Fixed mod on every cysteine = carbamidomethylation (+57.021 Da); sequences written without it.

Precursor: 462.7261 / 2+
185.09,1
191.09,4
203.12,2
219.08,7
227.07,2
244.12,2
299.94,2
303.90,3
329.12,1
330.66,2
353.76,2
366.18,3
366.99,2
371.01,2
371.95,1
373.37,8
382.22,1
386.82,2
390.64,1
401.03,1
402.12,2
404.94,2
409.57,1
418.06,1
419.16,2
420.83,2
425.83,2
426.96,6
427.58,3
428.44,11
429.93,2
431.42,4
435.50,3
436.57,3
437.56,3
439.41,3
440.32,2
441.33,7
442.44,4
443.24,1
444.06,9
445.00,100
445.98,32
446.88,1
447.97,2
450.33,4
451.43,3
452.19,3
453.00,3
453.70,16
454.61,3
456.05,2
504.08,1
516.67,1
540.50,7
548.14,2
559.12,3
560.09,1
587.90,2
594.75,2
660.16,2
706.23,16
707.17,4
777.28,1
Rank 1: FAFDAEPK, 0.99
Mods: none
Monoisotopic mass: 923.4389 Da
Precursor error: -1.3 ppm
Backbone bonds with an ion: 4 of 7
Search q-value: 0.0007
Measured neutral mass: 923.438 Da
Residues the ladder does not order: F1-A2, A5-E6, P7-K8
Identified fragments:
453.70,p-H2O++
706.23,y6+
444.06,y4+
219.08,b2+
191.09,a2+
707.17,y6+ isotope
559.12,y5+
366.18,b3+
244.12,y2+
560.09,y5+ isotope

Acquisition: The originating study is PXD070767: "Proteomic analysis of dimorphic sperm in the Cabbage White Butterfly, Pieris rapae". Sampled organism(s): Pieris rapae rapae. Sample details: health: wild-caught adult male. Proteins were proteolysed with trypsin. Mass spectrometer: Orbitrap Fusion Lumos. Fragmentation method: CID. The fragment scans are low resolution (about ±0.5 m/z).